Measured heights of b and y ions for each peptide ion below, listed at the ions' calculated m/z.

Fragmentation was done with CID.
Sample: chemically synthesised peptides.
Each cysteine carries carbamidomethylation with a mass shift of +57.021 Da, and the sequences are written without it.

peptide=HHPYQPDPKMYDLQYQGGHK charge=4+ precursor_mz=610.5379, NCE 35
179.085	1	b4³⁺
230.450	1	y6³⁺
254.122	2	b6³⁺
268.124	1	b4²⁺
273.137	1	y7³⁺
275.125	11	b2
284.172	1	y2
292.465	1	b7³⁺
332.154	7	b5²⁺
341.193	1	y3
345.172	2	y6²⁺
349.174	1	y9³⁺
367.514	1	b9³⁺
372.178	1	b3
398.215	6	y4
409.201	2	y7²⁺
411.194	1	b10³⁺
438.193	2	b7²⁺
447.208	1	y11³⁺
465.743	8	y8²⁺
489.906	2	y12³⁺
503.891	2	b12³⁺
522.257	100	y13³⁺
526.273	8	y5
535.241	4	b4
541.586	4	b13³⁺
550.767	1	b9²⁺
560.600	1	y14³⁺
584.272	3	b14³⁺
604.788	3	y10²⁺
616.287	1	b10²⁺
635.637	3	y16³⁺
638.626	1	b15³⁺
663.300	6	b5
670.309	6	y11²⁺
681.312	1	b16³⁺
689.337	16	y6
697.819	1	b11²⁺
700.320	2	b17³⁺
719.327	2	b18³⁺
722.342	41	y18³⁺
734.356	2	y12²⁺
755.333	14	b12²⁺
760.353	1	b6
768.029	5	y19³⁺
782.882	13	y13²⁺
811.875	10	b13²⁺
817.395	3	y7
840.396	1	y14²⁺
875.379	31	b7
888.922	16	y15²⁺
930.479	1	y8
952.952	2	y16²⁺
957.436	1	b15²⁺
972.432	1	b8
1021.465	1	b16²⁺
1034.483	1	y17²⁺
1045.506	1	y9
1049.976	1	b17²⁺
1078.486	1	b18²⁺
1083.010	1	y18²⁺
1100.527	1	b9
1208.569	1	y10
1339.610	1	y11
1564.758	1	y13

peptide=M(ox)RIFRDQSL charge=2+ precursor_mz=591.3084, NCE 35
219.134	3	y2
282.652	1	b4²⁺
304.144	4	b2
347.193	5	y3
360.702	5	b5²⁺
383.198	1	y6²⁺
417.228	3	b3
418.216	100	b6²⁺
439.740	1	y7²⁺
462.219	1	y4
482.245	7	b7²⁺
517.791	2	y8²⁺
525.761	14	b8²⁺
564.296	6	b4
618.321	3	y5
720.397	1	b5
765.389	6	y6
835.424	4	b6
878.473	20	y7
963.483	1	b7
1034.574	1	y8

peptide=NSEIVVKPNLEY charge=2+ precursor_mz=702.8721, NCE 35
202.082	5	b2
311.124	8	y2
331.125	26	b3
382.203	1	y6²⁺
424.208	1	y3
431.737	1	y7²⁺
434.250	1	b8²⁺
444.209	37	b4
481.271	1	y8²⁺
491.272	1	b9²⁺
537.813	1	y9²⁺
538.251	1	y4
543.277	47	b5
547.814	4	b10²⁺
602.335	3	y10²⁺
612.335	67	b11²⁺
635.304	41	y5
642.346	84	b6
645.851	2	y11²⁺
763.398	100	y6
770.441	13	b7
862.467	67	y7
867.493	1	b8
961.535	68	y8
981.536	3	b9
1074.619	22	y9
1094.620	31	b10
1203.662	4	y10
1223.663	9	b11
1290.694	1	y11